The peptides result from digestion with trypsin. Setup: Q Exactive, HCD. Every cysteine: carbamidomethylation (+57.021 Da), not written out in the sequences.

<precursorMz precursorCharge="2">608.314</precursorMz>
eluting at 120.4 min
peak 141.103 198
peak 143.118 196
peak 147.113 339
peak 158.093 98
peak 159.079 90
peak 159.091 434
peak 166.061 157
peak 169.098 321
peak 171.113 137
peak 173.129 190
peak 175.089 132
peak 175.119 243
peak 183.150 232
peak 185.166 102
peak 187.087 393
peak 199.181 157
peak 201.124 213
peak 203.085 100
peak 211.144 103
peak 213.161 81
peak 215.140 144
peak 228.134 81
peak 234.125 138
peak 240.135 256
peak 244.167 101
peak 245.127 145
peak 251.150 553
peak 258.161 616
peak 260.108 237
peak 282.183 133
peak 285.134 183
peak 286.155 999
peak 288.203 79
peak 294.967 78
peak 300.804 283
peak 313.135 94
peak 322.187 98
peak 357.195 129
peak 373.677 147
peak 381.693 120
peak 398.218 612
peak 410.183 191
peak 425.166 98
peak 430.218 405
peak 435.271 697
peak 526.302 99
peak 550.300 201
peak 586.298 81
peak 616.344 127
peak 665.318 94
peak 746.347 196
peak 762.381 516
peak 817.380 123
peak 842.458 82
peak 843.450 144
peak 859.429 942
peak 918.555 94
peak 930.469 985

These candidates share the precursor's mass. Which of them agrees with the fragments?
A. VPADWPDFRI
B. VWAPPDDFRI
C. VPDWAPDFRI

B fits best.

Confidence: 99%
Fragment ions: 286.155 is b2, 930.469 is y8, 859.429 is y7, 435.271 is y3, 258.161 is a2, 762.381 is y6, 159.091 is imm(W), 430.218 is y7^2+, 169.098 is int AP, 550.300 is y4, 141.103 is int AP-CO, 357.195 is b3, 381.693 is y6^2+, 425.166 is int PPDD, 665.318 is y5, 288.203 is y2